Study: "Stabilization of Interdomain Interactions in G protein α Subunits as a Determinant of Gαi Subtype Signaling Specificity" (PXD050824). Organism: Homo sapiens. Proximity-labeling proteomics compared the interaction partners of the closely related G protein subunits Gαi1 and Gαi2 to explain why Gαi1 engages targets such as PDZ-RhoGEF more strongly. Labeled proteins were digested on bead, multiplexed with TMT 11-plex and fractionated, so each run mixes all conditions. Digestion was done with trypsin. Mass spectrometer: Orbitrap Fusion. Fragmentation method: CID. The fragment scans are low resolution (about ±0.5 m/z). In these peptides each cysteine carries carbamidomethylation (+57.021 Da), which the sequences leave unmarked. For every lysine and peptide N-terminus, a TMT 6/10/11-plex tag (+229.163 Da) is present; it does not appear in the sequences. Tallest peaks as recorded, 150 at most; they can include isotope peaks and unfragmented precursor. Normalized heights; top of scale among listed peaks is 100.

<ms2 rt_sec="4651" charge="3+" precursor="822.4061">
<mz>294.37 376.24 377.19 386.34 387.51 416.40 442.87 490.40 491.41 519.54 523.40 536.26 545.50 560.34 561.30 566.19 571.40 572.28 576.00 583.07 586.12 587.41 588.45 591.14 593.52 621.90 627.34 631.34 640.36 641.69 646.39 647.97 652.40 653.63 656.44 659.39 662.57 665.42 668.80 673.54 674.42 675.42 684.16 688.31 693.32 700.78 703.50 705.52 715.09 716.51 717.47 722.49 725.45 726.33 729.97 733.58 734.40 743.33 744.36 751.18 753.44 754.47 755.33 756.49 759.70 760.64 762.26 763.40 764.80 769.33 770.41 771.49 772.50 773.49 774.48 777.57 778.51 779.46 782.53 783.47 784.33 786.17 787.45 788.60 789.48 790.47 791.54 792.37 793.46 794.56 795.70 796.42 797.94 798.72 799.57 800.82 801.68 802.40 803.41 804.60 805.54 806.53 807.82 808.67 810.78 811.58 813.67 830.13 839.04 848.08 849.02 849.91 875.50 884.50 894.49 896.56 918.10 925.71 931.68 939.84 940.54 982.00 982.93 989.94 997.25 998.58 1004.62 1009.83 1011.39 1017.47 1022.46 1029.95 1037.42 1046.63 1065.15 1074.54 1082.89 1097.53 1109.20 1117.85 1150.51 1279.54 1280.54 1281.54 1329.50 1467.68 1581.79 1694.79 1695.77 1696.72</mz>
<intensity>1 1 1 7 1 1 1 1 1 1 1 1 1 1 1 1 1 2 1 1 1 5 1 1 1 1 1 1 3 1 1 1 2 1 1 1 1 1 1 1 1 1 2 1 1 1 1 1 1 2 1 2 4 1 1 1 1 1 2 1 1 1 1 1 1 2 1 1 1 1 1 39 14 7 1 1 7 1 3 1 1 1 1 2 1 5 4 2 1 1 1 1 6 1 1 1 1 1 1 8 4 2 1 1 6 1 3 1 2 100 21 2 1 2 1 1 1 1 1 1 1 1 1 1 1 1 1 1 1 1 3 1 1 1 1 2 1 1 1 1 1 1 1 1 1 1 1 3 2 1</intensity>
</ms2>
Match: SDGSDTTEQESTNLPSPNK - secure, 99%
Formula: C95[13C]8H167N25[15N]2O42
Error: -0.3 ppm
Intensity explained: 52%
Backbone bonds with an ion: 5 of 18
From protein: Very large A-kinase anchor protein (CRYBG3, Q68DQ2)
Location: 442-460
Annotation:
b14++	848.08
y5	771.49
y5 isotope	772.50
y5++	386.34
y3	587.41
b12-H2O++	725.45
b14	1694.79
b8	1022.46
b13-H2O++	782.53
b10++	640.36
y6	884.50
b14-H2O++	839.04
y11++	722.49
b14 isotope	1695.77
y3 isotope	588.45